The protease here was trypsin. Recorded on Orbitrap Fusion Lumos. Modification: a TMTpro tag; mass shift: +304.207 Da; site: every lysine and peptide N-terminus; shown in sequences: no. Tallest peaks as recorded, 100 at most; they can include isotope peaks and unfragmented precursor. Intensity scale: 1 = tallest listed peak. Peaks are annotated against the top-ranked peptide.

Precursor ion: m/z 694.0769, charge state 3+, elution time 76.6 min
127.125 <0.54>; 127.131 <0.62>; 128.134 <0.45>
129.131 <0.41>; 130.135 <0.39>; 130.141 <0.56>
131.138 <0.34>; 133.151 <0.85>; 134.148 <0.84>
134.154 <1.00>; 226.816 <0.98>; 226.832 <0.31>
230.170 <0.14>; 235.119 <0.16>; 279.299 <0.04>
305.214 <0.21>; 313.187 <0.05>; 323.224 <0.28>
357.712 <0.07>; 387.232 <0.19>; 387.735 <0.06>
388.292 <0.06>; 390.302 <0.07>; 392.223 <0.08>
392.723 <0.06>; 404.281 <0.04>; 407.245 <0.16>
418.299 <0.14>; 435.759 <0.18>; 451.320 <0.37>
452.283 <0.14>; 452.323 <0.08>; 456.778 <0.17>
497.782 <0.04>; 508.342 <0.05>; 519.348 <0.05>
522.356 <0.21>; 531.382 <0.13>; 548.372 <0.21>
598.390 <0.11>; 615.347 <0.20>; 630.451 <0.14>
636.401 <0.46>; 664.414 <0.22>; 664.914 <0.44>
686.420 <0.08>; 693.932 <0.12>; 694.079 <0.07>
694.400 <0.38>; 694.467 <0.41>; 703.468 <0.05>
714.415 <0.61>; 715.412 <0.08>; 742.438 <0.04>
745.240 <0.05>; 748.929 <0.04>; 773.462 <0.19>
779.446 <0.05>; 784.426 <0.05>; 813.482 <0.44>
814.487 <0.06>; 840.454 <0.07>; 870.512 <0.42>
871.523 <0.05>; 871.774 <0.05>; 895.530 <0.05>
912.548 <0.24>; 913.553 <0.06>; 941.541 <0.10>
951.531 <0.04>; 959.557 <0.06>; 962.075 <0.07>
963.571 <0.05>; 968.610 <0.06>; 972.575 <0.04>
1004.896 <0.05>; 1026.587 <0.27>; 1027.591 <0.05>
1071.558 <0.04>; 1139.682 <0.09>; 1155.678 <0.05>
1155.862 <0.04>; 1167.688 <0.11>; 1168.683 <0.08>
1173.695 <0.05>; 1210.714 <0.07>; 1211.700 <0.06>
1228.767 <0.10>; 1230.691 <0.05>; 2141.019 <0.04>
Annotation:
- y1+, 451.320
- y2+, 522.356
- y3+, 636.401
- y4+, 773.462
- y4++, 387.232
- y5+, 870.512
- y5++, 435.759
- y6+, 941.541
- b1+, 452.283
- b2+, 615.347
- b3+, 714.415
- b4+, 813.482
- b5+, 912.548
- b6+, 1026.587
- b7+, 1139.682
- b8+, 1210.714
- a3+, 686.420
- parent+++, 694.079
- internal PH, 235.119
- internal VVN, 313.187
- tag ion, 305.214
- tag reporter, 127.125
- tag reporter, 127.131
- tag reporter, 128.134
- tag reporter, 129.131
- tag reporter, 130.135
- tag reporter, 130.141
- tag reporter, 131.138
- tag reporter, 133.151
- tag reporter, 134.148
- tag reporter, 134.154
- y4++ 13C, 387.735
- y1+ 13C, 452.323
- b4+ 13C, 814.487
- y5+ 13C, 871.523
- b5+ 13C, 913.553
- b6+ 13C, 1027.591
Match: FYVVVNIAPHNAK (near certain)
Mods: only the fixed ones
Molecular formula: C86[13C]14H156N20[15N]4O23
Intensity explained: 63%
Bonds covered: 12 of 12
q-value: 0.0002